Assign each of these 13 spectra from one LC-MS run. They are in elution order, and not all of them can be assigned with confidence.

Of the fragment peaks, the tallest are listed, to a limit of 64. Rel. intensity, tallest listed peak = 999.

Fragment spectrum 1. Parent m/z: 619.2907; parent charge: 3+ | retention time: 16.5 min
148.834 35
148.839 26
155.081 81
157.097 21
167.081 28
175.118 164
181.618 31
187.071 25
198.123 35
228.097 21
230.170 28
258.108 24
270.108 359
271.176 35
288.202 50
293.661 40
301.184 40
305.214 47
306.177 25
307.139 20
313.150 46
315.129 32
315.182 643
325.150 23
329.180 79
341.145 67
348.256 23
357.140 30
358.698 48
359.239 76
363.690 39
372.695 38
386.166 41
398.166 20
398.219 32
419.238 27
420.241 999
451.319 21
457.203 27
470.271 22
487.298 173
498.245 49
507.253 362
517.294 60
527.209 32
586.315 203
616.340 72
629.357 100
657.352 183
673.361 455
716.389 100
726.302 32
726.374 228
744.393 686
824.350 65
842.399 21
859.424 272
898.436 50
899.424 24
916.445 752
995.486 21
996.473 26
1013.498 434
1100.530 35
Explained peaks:
ion	m/z
y1	175.12
y2	288.20
y3	359.24
y4	487.30
y5	616.34
y6	673.36
y7	744.39
y8	859.42
y9	916.45
y10	1013.50
y10++	507.25
y11	1100.53
b1	420.24
b2	517.29
y2-NH3	271.18
y4-NH3	470.27
y8-NH3	842.40
y9-H2O	898.44
y9-NH3	899.42
y10-H2O	995.49
y10-NH3	996.47
y10-H2O++	498.25
b3-H3PO4	586.32
b4-H3PO4	657.35
b5-H2O	824.35
int PG	155.08
int DA	187.07
int EQ	258.11
int PGD	270.11
int ASPG	313.15
int GEQ	315.13
int PGDA	341.15
int SPGD	357.14
int AGEQ	386.17
int PGDAG	398.17
int PGDAGE	527.21
tag ion	305.21
Sequence: [TMTpro]-DPS[Phospho]ASPGDAGEQAIR with an M+1 precursor, 0.99
Elemental formula: C67[13C]7H121N20[15N]2O31P | Bonds covered: 13 of 14 | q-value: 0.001

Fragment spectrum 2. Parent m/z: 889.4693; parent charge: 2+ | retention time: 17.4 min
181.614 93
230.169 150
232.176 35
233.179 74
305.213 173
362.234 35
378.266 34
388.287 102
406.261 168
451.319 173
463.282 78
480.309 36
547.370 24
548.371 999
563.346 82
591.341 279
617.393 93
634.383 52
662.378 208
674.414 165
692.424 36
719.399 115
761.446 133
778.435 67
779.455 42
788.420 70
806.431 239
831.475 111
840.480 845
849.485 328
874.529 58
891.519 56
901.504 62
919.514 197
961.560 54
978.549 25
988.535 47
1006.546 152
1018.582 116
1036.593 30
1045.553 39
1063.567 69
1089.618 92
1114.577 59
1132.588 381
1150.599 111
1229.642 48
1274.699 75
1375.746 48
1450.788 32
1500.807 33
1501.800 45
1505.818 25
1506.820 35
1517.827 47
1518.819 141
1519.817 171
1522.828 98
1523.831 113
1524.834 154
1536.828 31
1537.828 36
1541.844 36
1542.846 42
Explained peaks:
ion	m/z
y1	451.32
y2	548.37
b1	406.26
b2	463.28
b3	591.34
b4	662.38
b5	719.40
b6	806.43
b7	919.51
b8	1006.55
b9	1063.57
y3-H3PO4	617.39
y4-H3PO4	674.41
y5-H3PO4	761.45
y6-H3PO4	874.53
y7-H3PO4	961.56
y8-H3PO4	1018.58
y9-H3PO4	1089.62
y11-H3PO4	1274.70
b6-H2O	788.42
b7-H2O	901.50
b8-H2O	988.54
b9-H2O	1045.55
b10-H3PO4	1132.59
b11-H3PO4	1229.64
a1	378.27
a3	563.35
a4	634.38
a6	778.44
a7	891.52
a8	978.55
precursor-H3PO4++	840.48
tag ion	305.21
Sequence: [TMTpro]-TGQAGSLSGS[Phospho]PK[TMTpro], 0.99
Elemental formula: C60[13C]14H127N16[15N]4O27P | Bonds covered: 11 of 11 | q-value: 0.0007

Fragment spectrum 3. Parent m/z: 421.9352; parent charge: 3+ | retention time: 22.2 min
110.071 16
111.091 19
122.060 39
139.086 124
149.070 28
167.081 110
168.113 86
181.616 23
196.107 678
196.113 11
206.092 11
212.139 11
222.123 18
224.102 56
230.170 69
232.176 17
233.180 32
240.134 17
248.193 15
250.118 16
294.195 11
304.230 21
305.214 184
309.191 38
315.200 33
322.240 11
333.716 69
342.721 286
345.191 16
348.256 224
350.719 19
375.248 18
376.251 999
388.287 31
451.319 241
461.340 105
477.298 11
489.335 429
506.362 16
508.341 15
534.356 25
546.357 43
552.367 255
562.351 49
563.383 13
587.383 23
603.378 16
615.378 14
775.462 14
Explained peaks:
ion	m/z
y1	451.32
y2	552.37
y5	775.46
b1	376.25
b2	489.34
b3	546.36
b4	615.38
y2-H2O	534.36
y4-H2O++	350.72
a1	348.26
a2	461.34
a4	587.38
int S[Dehydrated]P-CO	139.09
int S[Dehydrated]P-H2O	149.07
int S[Dehydrated]P	167.08
int GS[Dehydrated]P-H2O	206.09
int LGS[Dehydrated]-H2O	222.12
int GS[Dehydrated]P	224.10
int LGS[Dehydrated]	240.13
tag ion	305.21
Sequence: [TMTpro]-ALGS[Dehydrated]PTK[TMTpro], 0.85
Elemental formula: C45[13C]14H100N10[15N]4O15 | Bonds covered: 6 of 6 | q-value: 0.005

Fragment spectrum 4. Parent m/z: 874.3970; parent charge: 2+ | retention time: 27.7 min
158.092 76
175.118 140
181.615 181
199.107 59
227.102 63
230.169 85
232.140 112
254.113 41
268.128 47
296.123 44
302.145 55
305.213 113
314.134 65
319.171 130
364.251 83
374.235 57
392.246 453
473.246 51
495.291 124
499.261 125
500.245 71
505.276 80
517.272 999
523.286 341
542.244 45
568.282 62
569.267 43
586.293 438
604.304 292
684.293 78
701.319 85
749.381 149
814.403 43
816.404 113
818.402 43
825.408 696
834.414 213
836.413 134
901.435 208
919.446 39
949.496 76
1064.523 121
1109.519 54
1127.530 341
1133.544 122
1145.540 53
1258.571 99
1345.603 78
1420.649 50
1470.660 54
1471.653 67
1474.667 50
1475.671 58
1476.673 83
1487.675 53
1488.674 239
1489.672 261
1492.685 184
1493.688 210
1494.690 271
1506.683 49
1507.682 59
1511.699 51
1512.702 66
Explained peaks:
ion	m/z
y1	175.12
y2	232.14
y3	319.17
y5	517.27
b1	392.25
b2	523.29
b4	749.38
b5	836.41
b6	949.50
b7	1064.52
y1-NH3	158.09
y3-NH3	302.15
y5-H2O	499.26
y5-NH3	500.25
y6-H3PO4	586.29
y7-H3PO4	701.32
y8-H3PO4	814.40
y9-H3PO4	901.44
y11-H3PO4	1127.53
y12-H3PO4	1258.57
b2-H2O	505.28
b5-H2O	818.40
b8-H3PO4	1133.54
a1	364.25
a2	495.29
precursor-H3PO4++	825.41
int PT	199.11
int PE	227.10
int PES-H2O	296.12
int PES	314.13
int PESLD	542.24
tag ion	305.21
Sequence: [TMTpro]-SMPESLDS[Phospho]PTSGR, 0.99
Elemental formula: C62[13C]7H116N17[15N]2O29PS | Bonds covered: 10 of 12 | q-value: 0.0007

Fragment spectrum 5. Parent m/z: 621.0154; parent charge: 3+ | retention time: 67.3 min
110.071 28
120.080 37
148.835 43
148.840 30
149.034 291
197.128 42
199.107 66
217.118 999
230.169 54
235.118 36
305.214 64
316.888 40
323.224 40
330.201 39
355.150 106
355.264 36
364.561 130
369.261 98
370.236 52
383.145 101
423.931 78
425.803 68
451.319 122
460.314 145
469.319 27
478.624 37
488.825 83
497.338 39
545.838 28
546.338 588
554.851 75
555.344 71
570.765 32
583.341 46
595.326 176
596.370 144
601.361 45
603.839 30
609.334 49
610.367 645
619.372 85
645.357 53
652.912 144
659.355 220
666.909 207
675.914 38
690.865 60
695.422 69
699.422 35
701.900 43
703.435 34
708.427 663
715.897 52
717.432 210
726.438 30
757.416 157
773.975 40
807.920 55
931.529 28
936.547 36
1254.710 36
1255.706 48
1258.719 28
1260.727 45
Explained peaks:
ion	m/z
y2	217.12
y3	330.20
b1++	369.26
b2++	425.80
b5++	595.33
b6++	659.36
b7++	715.90
y2-H2O	199.11
b3-H3PO4++	460.31
b4-H3PO4++	488.83
b5-H3PO4++	546.34
b6-H3PO4++	610.37
b7-H3PO4++	666.91
b8-H3PO4++	717.43
b8-H2O++	757.42
b9-H3PO4++	773.98
tag ion	305.21
Sequence: [TMTpro]-K[TMTpro]LS[Phospho]GDQITLPT, 0.99
Elemental formula: C67[13C]14H140N15[15N]4O27P | Bonds covered: 7 of 10 | Termini: one end was not made by the enzyme

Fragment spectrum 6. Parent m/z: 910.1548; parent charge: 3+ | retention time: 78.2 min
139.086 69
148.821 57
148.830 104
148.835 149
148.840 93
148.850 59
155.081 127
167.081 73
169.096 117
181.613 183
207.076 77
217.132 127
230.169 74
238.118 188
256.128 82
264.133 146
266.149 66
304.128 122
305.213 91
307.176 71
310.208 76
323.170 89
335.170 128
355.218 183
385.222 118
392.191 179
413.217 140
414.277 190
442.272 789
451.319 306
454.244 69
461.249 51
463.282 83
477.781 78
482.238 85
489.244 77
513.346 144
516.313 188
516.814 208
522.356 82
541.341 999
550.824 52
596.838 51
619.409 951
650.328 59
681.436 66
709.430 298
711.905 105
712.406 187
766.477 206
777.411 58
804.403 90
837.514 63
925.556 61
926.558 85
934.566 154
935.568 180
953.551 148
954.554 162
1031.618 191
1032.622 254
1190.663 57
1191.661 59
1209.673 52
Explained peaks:
ion	m/z
y1	451.32
y2	522.36
y3	619.41
y3++	310.21
y4	766.48
y5	837.51
y6	934.57
y7	1031.62
y7++	516.31
b1	442.27
b2	541.34
b4	709.43
b4++	355.22
b6	953.55
y8-H3PO4++	550.82
y12-H3PO4++	711.91
b9-H2O	1190.66
a1	414.28
a2	513.35
a4	681.44
a6	925.56
int PG	155.08
int PA	169.10
int PGT-H2O	238.12
int PGT	256.13
int PAP	266.15
int PGPA	323.17
int PAPF	413.22
tag ion	305.21
y7++ isotope	516.81
y6 isotope	935.57
b6 isotope	954.55
b9-H2O isotope	1191.66
Sequence: [TMTpro]-HVPAPFPGTPGPAS[Phospho]PPAFPAK[TMTpro], 0.95
Elemental formula: C114[13C]14H193N26[15N]4O33P | Bonds covered: 11 of 20 | Termini: one end was not made by the enzyme

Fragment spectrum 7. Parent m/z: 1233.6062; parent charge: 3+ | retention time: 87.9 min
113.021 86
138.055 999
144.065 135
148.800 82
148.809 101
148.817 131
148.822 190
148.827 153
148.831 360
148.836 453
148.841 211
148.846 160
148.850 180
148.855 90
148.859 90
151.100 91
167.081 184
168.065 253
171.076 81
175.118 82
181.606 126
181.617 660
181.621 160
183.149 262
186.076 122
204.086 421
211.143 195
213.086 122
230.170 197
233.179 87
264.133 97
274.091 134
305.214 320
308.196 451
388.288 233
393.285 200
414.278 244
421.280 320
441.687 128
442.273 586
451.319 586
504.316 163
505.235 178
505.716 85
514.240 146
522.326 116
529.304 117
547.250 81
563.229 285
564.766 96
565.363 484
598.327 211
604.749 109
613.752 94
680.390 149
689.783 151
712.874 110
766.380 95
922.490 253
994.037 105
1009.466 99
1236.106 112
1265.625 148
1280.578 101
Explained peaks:
ion	m/z
y1	451.32
y2	565.36
y3	680.39
y5	922.49
y8	1265.63
y15++	994.04
b1	442.27
b2	529.30
b5++	441.69
b6++	505.72
b7++	563.23
b8++	613.75
b3-H3PO4	598.33
b7-H3PO4++	514.24
b8-H3PO4++	564.77
b8-H2O++	604.75
a1	414.28
int PPL	308.20
int PPLL	421.28
int PPLLT	522.33
tag ion	305.21
Sequence: [TMTpro]-HSS[Phospho]GEQDTSTLPSPPLLTTVEDVNQDNK[TMTpro] with an M+1 precursor, 0.85
Elemental formula: C141[13C]14H252N37[15N]4O60P | Bonds covered: 12 of 27 | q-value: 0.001

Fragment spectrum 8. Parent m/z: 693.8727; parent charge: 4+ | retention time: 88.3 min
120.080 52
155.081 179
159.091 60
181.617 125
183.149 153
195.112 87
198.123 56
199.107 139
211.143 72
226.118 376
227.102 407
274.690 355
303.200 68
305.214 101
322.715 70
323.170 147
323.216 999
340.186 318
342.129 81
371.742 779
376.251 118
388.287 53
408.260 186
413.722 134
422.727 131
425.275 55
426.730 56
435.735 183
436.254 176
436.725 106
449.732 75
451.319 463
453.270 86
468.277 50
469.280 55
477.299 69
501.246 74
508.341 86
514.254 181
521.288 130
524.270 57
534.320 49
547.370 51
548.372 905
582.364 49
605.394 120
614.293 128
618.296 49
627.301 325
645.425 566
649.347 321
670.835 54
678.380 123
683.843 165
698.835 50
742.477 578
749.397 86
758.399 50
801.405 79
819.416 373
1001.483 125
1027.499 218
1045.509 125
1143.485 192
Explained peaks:
ion	m/z
y1	451.32
y2	548.37
y2++	274.69
y3	645.43
y3++	323.22
y4	742.48
y4++	371.74
b1	376.25
b2	477.30
b3	534.32
b4	649.35
b8	1143.49
b6-H3PO4	819.42
b8-H3PO4	1045.51
int PG	155.08
int LP-CO	183.15
int PP	195.11
int PE-CO	199.11
int LP	211.14
int PGA	226.12
int PE	227.10
int PGAP	323.17
int PEL	340.19
int PGAPL	436.25
int PELL	453.27
tag ion	305.21
Sequence: [TMTpro]-ATGDTS[Phospho]PEPELLPGAPLPPPK[TMTpro], 0.60; else [TMTpro]-ATGDT[Phospho]SPEPELLPGAPLPPPK[TMTpro], 0.40

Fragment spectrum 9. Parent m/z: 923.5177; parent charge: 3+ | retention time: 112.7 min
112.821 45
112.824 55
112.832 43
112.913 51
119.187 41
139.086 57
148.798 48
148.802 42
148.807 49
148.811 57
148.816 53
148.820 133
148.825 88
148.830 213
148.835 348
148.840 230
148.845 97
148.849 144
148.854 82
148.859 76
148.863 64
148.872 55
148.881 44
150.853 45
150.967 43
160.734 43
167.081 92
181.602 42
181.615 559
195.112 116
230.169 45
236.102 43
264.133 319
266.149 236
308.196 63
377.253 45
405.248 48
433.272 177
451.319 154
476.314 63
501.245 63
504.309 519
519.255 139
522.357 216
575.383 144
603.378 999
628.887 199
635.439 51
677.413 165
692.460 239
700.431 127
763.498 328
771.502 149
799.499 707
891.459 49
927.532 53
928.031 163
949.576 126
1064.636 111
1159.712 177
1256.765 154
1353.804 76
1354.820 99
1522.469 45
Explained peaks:
ion	m/z
y1	451.32
y2	522.36
y3	635.44
y4	692.46
y5	763.50
y6	949.58
y8	1159.71
y9	1256.77
y9++	628.89
y10++	677.41
b1	433.27
b2	504.31
b3	603.38
b4	700.43
b5	799.50
b8	1064.64
a2	476.31
a3	575.38
a5	771.50
int PP	195.11
int PPA	266.15
int PPL	308.20
int PPPL	405.25
Sequence: [TMTpro]-QAVPVPPAPSS[Phospho]PPPLWAGLAK[TMTpro], 0.80; else [TMTpro]-QAVPVPPAPS[Phospho]SPPPLWAGLAK[TMTpro], 0.20

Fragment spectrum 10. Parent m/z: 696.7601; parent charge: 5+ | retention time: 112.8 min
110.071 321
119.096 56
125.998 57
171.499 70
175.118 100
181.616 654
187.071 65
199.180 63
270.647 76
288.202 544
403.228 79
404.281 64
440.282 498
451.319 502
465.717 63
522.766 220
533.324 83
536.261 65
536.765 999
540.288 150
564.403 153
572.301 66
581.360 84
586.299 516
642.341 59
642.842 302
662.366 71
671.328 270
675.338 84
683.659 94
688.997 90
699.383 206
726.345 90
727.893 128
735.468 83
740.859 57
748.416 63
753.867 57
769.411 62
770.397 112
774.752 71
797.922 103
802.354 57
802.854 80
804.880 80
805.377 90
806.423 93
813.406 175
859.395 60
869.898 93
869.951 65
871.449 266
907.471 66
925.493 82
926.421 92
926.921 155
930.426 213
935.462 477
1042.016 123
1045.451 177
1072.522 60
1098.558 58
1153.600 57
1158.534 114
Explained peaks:
ion	m/z
y1	451.32
y2	564.40
y4	735.47
b4	748.42
b11++	804.88
b13++	926.42
b11++ isotope	805.38
b13++ isotope	926.92
Sequence: [TMTpro]-ITNDAREDEMEENLTQVGS[Phospho]ILGNLK[TMTpro] with an M+2 precursor, 0.35; else [TMTpro]-ITNDAREDEMEENLT[Phospho]QVGSILGNLK[TMTpro] with an M+2 precursor, 0.20

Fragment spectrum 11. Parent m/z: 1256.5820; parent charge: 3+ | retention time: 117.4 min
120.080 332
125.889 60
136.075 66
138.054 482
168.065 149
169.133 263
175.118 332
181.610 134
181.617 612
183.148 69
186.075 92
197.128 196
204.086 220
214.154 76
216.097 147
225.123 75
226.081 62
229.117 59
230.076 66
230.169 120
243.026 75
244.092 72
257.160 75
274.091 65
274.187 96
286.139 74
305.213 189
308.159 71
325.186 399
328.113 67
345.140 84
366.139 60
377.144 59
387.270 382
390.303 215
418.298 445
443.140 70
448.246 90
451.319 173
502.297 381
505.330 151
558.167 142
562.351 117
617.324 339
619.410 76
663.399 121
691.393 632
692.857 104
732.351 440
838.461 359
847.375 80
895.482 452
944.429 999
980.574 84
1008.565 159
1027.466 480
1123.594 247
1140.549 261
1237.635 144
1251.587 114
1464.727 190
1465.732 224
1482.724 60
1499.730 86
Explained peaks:
ion	m/z
y1	175.12
y2	274.19
y3	387.27
y4	502.30
y5	617.32
y6	732.35
y7	847.38
y8	944.43
y17++	1027.47
b1	418.30
b2	505.33
b3	562.35
b4	691.39
b5	838.46
b6	895.48
b7	1008.57
b8	1123.59
b9	1237.64
b11	1499.73
y2-NH3	257.16
y10-H3PO4	1140.55
y13-H3PO4	1464.73
a1	390.30
a4	663.40
a7	980.57
int PV-CO	169.13
int PV	197.13
int SQ	216.10
int NE-H2O	226.08
int LD	229.12
int DN	230.08
int NE	244.09
int GLD	286.14
int PVQ	325.19
int PDD	328.11
int TNE	345.14
int DNF	377.14
int PDDD	443.14
int PDDDD	558.17
F immonium	120.08
tag ion	305.21
y13-H3PO4 isotope	1465.73
Sequence: [TMTpro]-ISGEFGLDNFDSQFTNEPVQLT[Phospho]PDDDDIVR, 0.98
Elemental formula: C155[13C]7H245N38[15N]2O61P | Bonds covered: 19 of 29 | Termini: one end was not made by the enzyme

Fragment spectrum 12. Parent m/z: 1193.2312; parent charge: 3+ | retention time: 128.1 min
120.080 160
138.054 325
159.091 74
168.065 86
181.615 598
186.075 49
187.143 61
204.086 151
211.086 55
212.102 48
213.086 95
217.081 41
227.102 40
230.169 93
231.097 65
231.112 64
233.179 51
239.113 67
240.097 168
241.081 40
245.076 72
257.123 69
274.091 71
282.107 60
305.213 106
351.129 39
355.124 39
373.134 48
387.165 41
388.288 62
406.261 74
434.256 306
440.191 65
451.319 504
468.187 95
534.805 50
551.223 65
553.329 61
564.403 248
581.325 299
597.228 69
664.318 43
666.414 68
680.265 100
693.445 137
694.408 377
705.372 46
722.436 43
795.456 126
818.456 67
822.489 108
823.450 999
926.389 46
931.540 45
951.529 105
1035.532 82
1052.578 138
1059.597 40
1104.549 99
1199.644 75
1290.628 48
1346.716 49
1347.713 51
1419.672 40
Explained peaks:
ion	m/z
y1	451.32
y2	564.40
y3	693.45
y4	822.49
y5	951.53
y6	1052.58
y7	1199.64
y8	1346.72
b1	434.26
b2	581.33
b3	694.41
b4	823.45
b6	1035.53
b7-H3PO4	1104.55
b8-H3PO4	1290.63
b9-H3PO4	1419.67
a1	406.26
a2	553.33
a3	666.41
a4	795.46
int PD	213.09
int EP	227.10
int ET	231.10
int DQQ[Deamidated]	373.13
F immonium	120.08
W immonium	159.09
tag ion	305.21
y8 isotope	1347.71
Sequence: [TMTpro]-EFLEPDS[Phospho]WETLDQQ[Deamidated]QFFTEEELK[TMTpro], 0.30; else [TMTpro]-EFLEPDS[Phospho]WETLDQ[Deamidated]QQFFTEEELK[TMTpro], 0.25; else [TMTpro]-EFLEPDS[Phospho]WETLDQQQ[Deamidated]FFTEEELK[TMTpro], 0.25; else [TMTpro]-EFLEPDS[Phospho]WETLDQQQFFTEEELK[TMTpro] with an M+1 precursor, 0.05

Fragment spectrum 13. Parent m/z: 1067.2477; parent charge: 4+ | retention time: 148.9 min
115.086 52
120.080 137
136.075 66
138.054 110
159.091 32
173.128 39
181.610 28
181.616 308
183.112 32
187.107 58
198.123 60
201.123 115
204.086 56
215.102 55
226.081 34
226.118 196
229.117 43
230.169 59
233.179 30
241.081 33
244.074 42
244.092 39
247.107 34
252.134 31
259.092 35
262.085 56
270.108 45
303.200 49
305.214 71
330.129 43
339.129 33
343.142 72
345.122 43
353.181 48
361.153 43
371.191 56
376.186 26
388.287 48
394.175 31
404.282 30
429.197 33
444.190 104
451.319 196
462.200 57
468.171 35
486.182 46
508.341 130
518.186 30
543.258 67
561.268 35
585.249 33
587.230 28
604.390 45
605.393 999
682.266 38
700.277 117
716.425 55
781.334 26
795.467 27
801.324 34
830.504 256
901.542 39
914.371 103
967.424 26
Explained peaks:
ion	m/z
y1	451.32
y2	508.34
y3	605.39
y3++	303.20
y5	830.50
y6	901.54
b2	201.12
b3	361.15
b4	462.20
b5	561.27
y4-NH3	716.43
b2-H2O	183.11
b3-H2O	343.14
b4-H2O	444.19
b5-H2O	543.26
a2	173.13
int VD-CO	187.11
int PQ-CO	198.12
int VD	215.10
int EN-H2O	226.08
int PQ	226.12
int EV	229.12
int TC[Carbamidomethyl]-H2O	244.07
int EN	244.09
int TC[Carbamidomethyl]	262.09
int PDG	270.11
int DVD	330.13
int FDI	376.19
int VDVD	429.20
int PDGSE	486.18
int PDGSEV	585.25
F immonium	120.08
Y immonium	136.08
tag ion	305.21
Sequence: VTC[Carbamidomethyl]TVC[Carbamidomethyl]TPDGSEVDVDVVENEDGTFDIFYTAPQPGK[TMTpro], 0.90
Elemental formula: C178[13C]7H282N42[15N]2O67S2 | Bonds covered: 9 of 35 | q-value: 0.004

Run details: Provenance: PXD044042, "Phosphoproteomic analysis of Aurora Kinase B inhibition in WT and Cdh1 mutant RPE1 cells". Species sampled: Homo sapiens. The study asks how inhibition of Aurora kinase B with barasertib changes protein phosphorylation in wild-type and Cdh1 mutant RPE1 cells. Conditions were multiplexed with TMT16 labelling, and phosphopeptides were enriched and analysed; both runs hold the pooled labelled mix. The sample: strain: RPE1; material: cells; tmt mix: wild type and Cdh1 mutant, barasertib and untreated. Peptides were generated by digestion with trypsin. Acquisition: HCD on Orbitrap Eclipse.